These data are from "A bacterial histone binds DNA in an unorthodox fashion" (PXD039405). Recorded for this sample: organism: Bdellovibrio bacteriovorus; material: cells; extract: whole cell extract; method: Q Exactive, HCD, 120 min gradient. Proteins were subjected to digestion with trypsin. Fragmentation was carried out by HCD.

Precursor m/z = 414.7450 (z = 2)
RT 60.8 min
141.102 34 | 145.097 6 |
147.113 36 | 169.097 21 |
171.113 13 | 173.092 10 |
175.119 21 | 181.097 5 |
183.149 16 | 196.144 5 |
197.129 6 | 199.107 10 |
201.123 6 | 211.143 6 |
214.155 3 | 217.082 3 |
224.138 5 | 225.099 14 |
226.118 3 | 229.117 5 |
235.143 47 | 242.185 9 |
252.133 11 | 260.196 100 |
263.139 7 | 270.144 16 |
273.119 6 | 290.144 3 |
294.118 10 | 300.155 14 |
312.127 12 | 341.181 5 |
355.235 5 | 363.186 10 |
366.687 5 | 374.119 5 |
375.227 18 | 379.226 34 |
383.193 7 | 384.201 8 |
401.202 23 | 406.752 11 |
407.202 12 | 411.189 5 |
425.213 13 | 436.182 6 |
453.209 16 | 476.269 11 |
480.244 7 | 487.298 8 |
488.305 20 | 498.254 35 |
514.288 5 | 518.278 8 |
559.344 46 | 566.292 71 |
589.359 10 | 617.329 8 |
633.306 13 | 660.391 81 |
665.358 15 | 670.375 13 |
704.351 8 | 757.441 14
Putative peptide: APTAIDLK
ID confidence: almost certain
Competing matches: n/a
Mods: none
Chemical formula: C37H65N9O12
Monoisotopic mass: 827.4753 Da
Bond coverage: 7 of 7
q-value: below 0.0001
Species: Bdellovibrio bacteriovorus
Neutral mass: 827.475 Da
Interpreted peaks: a2 = 141.102 | int TA-CO = 145.097 | y1 = 147.113 | b2 = 169.097 | int PT-CO = 171.113 | int TA = 173.092 | int PT-H2O = 181.097 | int PT = 199.107 | int ID-CO = 201.123 | int ID = 229.117 | y2-H2O = 242.185 | b3-H2O = 252.133 | y2 = 260.196 | b3 = 270.144 | int AID = 300.155 | b4 = 341.181 | y3 = 375.227 | y7 2+ = 379.226 | int TAID = 401.202 | y4 = 488.305 | int PTAID = 498.254 | y5 = 559.344 | y6 = 660.391 | y7 = 757.441